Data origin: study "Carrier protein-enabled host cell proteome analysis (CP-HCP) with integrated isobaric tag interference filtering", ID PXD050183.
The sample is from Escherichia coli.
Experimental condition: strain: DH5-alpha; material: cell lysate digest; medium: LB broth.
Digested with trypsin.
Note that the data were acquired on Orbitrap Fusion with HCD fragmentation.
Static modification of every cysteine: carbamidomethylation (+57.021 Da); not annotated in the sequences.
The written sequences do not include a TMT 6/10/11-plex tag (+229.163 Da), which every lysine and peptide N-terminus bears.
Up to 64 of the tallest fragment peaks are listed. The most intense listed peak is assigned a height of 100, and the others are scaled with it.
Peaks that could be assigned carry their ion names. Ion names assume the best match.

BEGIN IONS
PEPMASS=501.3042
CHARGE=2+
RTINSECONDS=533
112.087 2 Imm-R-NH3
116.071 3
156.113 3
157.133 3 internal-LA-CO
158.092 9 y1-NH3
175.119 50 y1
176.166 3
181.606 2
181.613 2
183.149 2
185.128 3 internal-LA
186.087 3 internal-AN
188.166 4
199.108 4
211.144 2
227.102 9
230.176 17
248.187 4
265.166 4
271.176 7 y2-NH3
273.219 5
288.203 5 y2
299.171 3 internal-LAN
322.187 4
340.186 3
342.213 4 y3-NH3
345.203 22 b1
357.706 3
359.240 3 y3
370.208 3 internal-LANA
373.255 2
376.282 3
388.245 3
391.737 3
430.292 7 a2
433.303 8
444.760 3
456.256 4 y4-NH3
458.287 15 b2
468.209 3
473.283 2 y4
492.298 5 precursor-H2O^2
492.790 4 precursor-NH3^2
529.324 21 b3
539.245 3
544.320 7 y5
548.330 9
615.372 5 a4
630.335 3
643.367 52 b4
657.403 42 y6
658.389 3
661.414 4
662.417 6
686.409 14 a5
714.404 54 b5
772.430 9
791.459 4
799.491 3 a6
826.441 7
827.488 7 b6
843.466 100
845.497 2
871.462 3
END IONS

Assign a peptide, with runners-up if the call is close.
1) DLANAIR | 99%

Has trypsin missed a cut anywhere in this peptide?
No.

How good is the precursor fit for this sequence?
m/z (calc) = 501.3007; error = +7.0 ppm.

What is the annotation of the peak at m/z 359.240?
m/z 359.240 is assigned as y3, that is, the last 3 residues (AIR), charge 1+.